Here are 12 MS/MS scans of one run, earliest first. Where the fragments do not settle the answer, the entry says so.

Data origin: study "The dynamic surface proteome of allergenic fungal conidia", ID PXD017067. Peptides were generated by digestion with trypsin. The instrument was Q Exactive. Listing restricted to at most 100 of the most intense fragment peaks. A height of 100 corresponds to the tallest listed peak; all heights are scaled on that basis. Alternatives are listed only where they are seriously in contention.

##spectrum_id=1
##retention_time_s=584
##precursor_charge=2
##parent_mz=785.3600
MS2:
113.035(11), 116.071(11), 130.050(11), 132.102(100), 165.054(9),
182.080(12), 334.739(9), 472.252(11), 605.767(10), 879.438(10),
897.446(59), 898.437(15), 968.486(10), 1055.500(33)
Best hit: EGAEQSAPQAEHSTK
Confidence: probable, 90%
Molecular formula: C63H100N20O27
What each peak is: 472.252 -> y4 | 897.446 -> y8 | 968.486 -> y9 | 1055.500 -> y10 | 879.438 -> y8-H2O

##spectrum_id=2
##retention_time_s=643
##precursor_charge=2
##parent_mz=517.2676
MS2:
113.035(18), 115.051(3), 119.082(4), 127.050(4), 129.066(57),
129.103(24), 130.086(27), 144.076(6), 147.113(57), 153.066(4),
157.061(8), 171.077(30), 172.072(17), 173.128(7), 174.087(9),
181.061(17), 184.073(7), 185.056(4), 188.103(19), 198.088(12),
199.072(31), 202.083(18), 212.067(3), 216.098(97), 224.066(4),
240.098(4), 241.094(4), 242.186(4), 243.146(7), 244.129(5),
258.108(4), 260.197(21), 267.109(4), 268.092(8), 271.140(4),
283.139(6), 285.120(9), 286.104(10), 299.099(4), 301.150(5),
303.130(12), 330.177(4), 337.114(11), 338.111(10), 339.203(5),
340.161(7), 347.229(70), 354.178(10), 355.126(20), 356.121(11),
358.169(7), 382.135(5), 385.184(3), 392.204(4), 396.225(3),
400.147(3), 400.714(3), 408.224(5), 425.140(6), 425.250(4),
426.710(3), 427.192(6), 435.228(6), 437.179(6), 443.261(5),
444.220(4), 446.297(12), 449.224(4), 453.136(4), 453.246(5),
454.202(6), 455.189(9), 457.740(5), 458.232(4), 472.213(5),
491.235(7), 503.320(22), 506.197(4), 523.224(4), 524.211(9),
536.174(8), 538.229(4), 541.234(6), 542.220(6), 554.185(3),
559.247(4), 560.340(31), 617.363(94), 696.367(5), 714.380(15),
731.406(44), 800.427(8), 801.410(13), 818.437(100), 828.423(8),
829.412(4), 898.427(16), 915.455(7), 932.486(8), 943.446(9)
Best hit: TNSNGGGVSIK
Confidence: confident, 99%
Molecular formula: C41H72N14O17
What each peak is: 147.113 -> y1 | 260.197 -> y2 | 347.229 -> y3 | 446.297 -> y4 | 503.320 -> y5 | 560.340 -> y6 | 617.363 -> y7 | 731.406 -> y8 | 818.437 -> y9 | 932.486 -> y10 | 216.098 -> b2 | 303.130 -> b3 | 129.103 -> y1-H2O | 130.086 -> y1-NH3 | 242.186 -> y2-H2O | 714.380 -> y8-NH3 | 800.427 -> y9-H2O | 801.410 -> y9-NH3 | 400.714 -> y9-H2O^2 | 915.455 -> y10-NH3 | 457.740 -> y10-H2O^2 | 458.232 -> y10-NH3^2 | 198.088 -> b2-H2O | 199.072 -> b2-NH3 | 285.120 -> b3-H2O | 286.104 -> b3-NH3 | 400.147 -> b4-NH3 | 188.103 -> a2 | 115.051 -> int(GG) | 144.076 -> int(NG-CO) | 172.072 -> int(NG) | 174.087 -> int(NS-CO) | 184.073 -> int(NS-H2O) | 202.083 -> int(NS) | 244.129 -> int(GVS) | 271.140 -> int(GGGV) | 301.150 -> int(GGVS)

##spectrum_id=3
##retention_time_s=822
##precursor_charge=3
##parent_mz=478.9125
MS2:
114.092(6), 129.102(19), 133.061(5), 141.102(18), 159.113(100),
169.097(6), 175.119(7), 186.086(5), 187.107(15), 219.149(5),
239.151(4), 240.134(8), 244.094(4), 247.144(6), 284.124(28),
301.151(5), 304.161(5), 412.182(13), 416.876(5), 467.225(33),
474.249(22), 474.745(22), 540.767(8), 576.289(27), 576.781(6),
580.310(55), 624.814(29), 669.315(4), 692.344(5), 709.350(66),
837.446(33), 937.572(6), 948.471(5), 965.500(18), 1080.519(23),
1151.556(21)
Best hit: SVPADQKELYER
Confidence: confident, 99%
Molecular formula: C62H99N17O22
What each peak is: 175.119 -> y1 | 304.161 -> y2 | 467.225 -> y3 | 580.310 -> y4 | 709.350 -> y5 | 837.446 -> y6 | 965.500 -> y7 | 1080.519 -> y8 | 540.767 -> y8^2 | 1151.556 -> y9 | 576.289 -> y9^2 | 624.814 -> y10^2 | 416.876 -> y10^3 | 187.107 -> b2 | 948.471 -> y7-NH3 | 474.249 -> y7-H2O^2 | 474.745 -> y7-NH3^2 | 169.097 -> b2-H2O | 159.113 -> a2 | 244.094 -> int(DQ) | 284.124 -> int(PAD) | 412.182 -> int(PADQ) | 669.315 -> int(PADQKE)

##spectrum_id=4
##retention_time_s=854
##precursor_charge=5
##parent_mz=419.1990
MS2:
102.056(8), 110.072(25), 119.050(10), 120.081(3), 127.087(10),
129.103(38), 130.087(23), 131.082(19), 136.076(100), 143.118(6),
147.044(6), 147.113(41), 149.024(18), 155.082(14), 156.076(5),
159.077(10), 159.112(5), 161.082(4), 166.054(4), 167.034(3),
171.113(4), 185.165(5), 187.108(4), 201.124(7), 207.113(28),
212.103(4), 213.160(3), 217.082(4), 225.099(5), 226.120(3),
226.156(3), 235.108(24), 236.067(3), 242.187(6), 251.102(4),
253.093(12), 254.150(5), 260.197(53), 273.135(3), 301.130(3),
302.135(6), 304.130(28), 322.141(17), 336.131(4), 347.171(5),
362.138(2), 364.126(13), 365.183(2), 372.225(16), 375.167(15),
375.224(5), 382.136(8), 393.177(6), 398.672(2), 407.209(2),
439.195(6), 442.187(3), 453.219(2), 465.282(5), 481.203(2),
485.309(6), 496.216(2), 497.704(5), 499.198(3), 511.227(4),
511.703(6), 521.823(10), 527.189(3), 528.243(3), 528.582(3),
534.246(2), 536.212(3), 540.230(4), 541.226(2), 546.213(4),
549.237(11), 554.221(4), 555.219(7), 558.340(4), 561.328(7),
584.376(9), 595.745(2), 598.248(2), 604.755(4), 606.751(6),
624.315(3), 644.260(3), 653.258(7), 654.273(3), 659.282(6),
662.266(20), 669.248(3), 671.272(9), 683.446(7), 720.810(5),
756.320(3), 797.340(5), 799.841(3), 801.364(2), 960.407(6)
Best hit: YASAVEDHYKDDHSVDIK
Confidence: confident, 99%
Molecular formula: C91H134N24O33
What each peak is: 147.113 -> y1 | 260.197 -> y2 | 375.224 -> y3 | 561.328 -> y5 | 407.209 -> y7^2 | 534.246 -> y13^3 | 235.108 -> b2 | 322.141 -> b3 | 393.177 -> b4 | 540.230 -> b14^3 | 129.103 -> y1-H2O | 130.087 -> y1-NH3 | 242.187 -> y2-H2O | 304.130 -> b3-H2O | 375.167 -> b4-H2O | 207.113 -> a2 | 365.183 -> a4 | 131.082 -> int(AS-CO) | 143.118 -> int(AV-CO) | 159.077 -> int(AS) | 159.112 -> int(SV-CO) | 171.113 -> int(AV) | 187.108 -> int(SV) | 225.099 -> int(HS) | 253.093 -> int(DH) | 273.135 -> int(HY-CO) | 301.130 -> int(HY) | 302.135 -> int(SVD) | 364.126 -> int(EDH-H2O) | 382.136 -> int(EDH) | 439.195 -> int(DHSV) | 481.203 -> int(VEDH) | 496.216 -> int(KDDH) | 102.056 -> imm E | 110.072 -> imm H | 136.076 -> imm Y

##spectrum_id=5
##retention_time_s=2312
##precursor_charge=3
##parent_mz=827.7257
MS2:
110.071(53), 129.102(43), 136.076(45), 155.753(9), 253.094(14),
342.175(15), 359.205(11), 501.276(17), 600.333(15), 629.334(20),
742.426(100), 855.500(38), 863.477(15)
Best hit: DAYKDDHSVDIDDHILQAAPSR
Confidence: possible, 60%
What each peak is: 359.205 -> y3 | 501.276 -> y5 | 629.334 -> y6 | 742.426 -> y7 | 855.500 -> y8 | 342.175 -> y3-NH3 | 253.094 -> int(DH) | 110.071 -> imm H | 136.076 -> imm Y

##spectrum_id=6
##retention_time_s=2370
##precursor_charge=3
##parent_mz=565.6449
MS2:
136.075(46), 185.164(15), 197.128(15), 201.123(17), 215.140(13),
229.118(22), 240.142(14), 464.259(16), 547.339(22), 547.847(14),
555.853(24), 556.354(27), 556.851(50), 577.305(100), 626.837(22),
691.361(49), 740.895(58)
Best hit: LTVEVPELNTNRGPR
Confidence: probable, 90%
Molecular formula: C72H123N23O24
What each peak is: 464.259 -> y8^2 | 577.305 -> y10^2 | 626.837 -> y11^2 | 691.361 -> y12^2 | 740.895 -> y13^2 | 215.140 -> b2 | 197.128 -> b2-H2O | 201.123 -> int(TV) | 229.118 -> int(VE)

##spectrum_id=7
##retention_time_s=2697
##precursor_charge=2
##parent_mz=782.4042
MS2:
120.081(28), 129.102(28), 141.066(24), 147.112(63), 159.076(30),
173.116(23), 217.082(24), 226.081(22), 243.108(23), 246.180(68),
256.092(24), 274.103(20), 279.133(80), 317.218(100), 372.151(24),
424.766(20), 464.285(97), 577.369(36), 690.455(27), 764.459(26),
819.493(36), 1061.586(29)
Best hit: ASDTQNQEILFAVK
Confidence: confident, 99%
Molecular formula: C68H110N18O24
What each peak is: 147.112 -> y1 | 246.180 -> y2 | 317.218 -> y3 | 464.285 -> y4 | 577.369 -> y5 | 690.455 -> y6 | 819.493 -> y7 | 1061.586 -> y9 | 159.076 -> b2 | 274.103 -> b3 | 129.102 -> y1-H2O | 141.066 -> b2-H2O | 256.092 -> b3-H2O | 217.082 -> int(DT) | 243.108 -> int(QN) | 372.151 -> int(NQE) | 120.081 -> imm F

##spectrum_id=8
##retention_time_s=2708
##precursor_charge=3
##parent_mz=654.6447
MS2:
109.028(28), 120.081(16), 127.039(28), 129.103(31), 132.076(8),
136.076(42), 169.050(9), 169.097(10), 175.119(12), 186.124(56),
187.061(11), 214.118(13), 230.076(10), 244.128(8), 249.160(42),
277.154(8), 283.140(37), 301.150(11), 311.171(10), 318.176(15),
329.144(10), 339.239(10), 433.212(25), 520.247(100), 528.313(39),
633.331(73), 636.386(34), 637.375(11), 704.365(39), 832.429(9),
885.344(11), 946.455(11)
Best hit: GDGVTDDTAAINQAISSGNR
Confidence: probable, 90%
Molecular formula: C77H128N26O34
What each peak is: 175.119 -> y1 | 433.212 -> y4 | 520.247 -> y5 | 633.331 -> y6 | 704.365 -> y7 | 832.429 -> y8 | 946.455 -> y9 | 230.076 -> b3 | 329.144 -> b4 | 885.344 -> b10-H2O | 301.150 -> a4 | 244.128 -> int(TAA)

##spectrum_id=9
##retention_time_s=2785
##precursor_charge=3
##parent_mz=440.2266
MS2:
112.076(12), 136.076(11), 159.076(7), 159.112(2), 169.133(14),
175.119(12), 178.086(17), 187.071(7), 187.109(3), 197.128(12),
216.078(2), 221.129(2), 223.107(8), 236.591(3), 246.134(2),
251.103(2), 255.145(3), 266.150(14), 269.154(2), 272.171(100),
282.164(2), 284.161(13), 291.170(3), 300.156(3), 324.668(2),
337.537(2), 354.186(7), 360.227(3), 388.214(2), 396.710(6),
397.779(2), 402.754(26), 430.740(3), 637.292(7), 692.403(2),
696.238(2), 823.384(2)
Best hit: DAIPVSVSYDPR
Confidence: confident, 99%
Molecular formula: C58H91N15O20
What each peak is: 175.119 -> y1 | 272.171 -> y2 | 637.292 -> y5 | 823.384 -> y7 | 187.071 -> b2 | 300.156 -> b3 | 255.145 -> y2-NH3 | 159.076 -> a2 | 159.112 -> int(VS-CO) | 169.133 -> int(PV-CO) | 187.109 -> int(VS) | 197.128 -> int(PV) | 223.107 -> int(SY-CO) | 251.103 -> int(SY) | 266.150 -> int(PVS-H2O) | 284.161 -> int(PVS) | 136.076 -> imm Y

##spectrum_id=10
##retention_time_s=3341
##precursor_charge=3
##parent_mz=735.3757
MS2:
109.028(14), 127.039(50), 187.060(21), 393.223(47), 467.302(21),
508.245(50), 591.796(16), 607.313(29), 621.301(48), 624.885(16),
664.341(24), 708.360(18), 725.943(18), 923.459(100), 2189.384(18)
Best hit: KGPIAWQQGDTVSQTVDAFR
Confidence: probable, 90%
Molecular formula: C97H150N28O31
What each peak is: 393.223 -> y3 | 508.245 -> y4 | 607.313 -> y5 | 708.360 -> y6 | 923.459 -> y8 | 467.302 -> b5 | 591.796 -> b11^2

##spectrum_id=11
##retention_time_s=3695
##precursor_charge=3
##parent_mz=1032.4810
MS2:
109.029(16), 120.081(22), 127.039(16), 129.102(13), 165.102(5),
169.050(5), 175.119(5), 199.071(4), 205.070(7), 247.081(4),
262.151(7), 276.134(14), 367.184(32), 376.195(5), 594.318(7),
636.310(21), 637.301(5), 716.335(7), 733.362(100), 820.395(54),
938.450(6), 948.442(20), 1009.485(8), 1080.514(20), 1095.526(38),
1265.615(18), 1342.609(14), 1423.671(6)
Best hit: (pyro)-QTKPGVEGSAAAFDSGGEGTGLFQSPPYNSR
Confidence: confident, 99%
Molecular formula: C134H199N37O48
What each peak is: 175.119 -> y1 | 262.151 -> y2 | 376.195 -> y3 | 636.310 -> y5 | 733.362 -> y6 | 367.184 -> y6^2 | 820.395 -> y7 | 948.442 -> y8 | 1095.526 -> y9 | 1265.615 -> y11 | 1423.671 -> y13 | 594.318 -> b6 | 938.450 -> b10 | 1009.485 -> b11 | 1080.514 -> b12 | 1342.609 -> b14 | 716.335 -> y6-NH3 | 276.134 -> int(FQ) | 120.081 -> imm F

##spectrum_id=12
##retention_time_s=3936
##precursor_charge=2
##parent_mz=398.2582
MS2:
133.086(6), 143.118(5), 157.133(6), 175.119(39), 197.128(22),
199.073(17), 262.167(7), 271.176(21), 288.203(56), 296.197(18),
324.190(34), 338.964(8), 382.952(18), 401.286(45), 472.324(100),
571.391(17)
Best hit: (pyro)-QLVAILR
Confidence: probable, 95%
Molecular formula: C37H66N10O9
What each peak is: 175.119 -> y1 | 288.203 -> y2 | 401.286 -> y3 | 472.324 -> y4 | 571.391 -> y5 | 324.190 -> b3 | 271.176 -> y2-NH3 | 197.128 -> a2 | 296.197 -> a3